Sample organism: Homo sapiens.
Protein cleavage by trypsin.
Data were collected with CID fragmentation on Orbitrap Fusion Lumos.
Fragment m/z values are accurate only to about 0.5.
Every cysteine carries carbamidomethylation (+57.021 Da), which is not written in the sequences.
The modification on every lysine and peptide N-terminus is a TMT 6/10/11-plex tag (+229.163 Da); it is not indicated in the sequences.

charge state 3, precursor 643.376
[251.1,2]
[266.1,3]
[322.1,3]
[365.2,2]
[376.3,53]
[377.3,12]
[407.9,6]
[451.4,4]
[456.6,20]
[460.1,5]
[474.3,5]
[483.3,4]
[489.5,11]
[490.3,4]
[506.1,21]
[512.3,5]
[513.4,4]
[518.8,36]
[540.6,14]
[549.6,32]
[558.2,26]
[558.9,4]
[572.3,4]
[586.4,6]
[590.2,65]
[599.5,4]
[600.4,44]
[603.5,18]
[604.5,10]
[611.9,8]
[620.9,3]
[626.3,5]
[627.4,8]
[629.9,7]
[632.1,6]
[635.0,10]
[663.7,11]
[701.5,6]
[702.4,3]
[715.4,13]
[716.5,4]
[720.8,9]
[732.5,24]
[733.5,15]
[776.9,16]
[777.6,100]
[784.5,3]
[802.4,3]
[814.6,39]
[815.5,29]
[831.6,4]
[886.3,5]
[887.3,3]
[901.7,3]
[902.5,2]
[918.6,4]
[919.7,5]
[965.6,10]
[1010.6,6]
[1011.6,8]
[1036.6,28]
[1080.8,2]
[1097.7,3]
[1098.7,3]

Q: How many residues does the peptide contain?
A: 14 amino acid residues.

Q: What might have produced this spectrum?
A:
1. ASSPELPVSVENIK: 0.99

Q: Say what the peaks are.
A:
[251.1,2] ?
[266.1,3] ?
[322.1,3] ?
[365.2,2] ?
[376.3,53] y1+
[377.3,12] y1+ isotope
[407.9,6] ?
[451.4,4] ?
[456.6,20] b7++
[460.1,5] ?
[474.3,5] ?
[483.3,4] ?
[489.5,11] y2+
[490.3,4] y2+ isotope
[506.1,21] b8++
[512.3,5] ?
[513.4,4] ?
[518.8,36] ?
[540.6,14] b9-H2O++
[549.6,32] b9++
[558.2,26] y8++
[558.9,4] ?
[572.3,4] b4+
[586.4,6] y3-NH3+
[590.2,65] b10-H2O++
[599.5,4] ?
[600.4,44] ?
[603.5,18] y3+
[604.5,10] ?
[611.9,8] ?
[620.9,3] ?
[626.3,5] ?
[627.4,8] ?
[629.9,7] ?
[632.1,6] ?
[635.0,10] ?
[663.7,11] b11++
[701.5,6] b5+
[702.4,3] b5+ isotope
[715.4,13] y4-NH3+
[716.5,4] y4-NH3+ isotope
[720.8,9] b12++
[732.5,24] y4+
[733.5,15] ?
[776.9,16] b13++
[777.6,100] ?
[784.5,3] ?
[802.4,3] ?
[814.6,39] b6+ or y13++
[815.5,29] ?
[831.6,4] y5+
[886.3,5] ?
[887.3,3] ?
[901.7,3] y6-NH3+
[902.5,2] ?
[918.6,4] y6+
[919.7,5] ?
[965.6,10] ?
[1010.6,6] b8+
[1011.6,8] ?
[1036.6,28] ?
[1080.8,2] ?
[1097.7,3] b9+
[1098.7,3] ?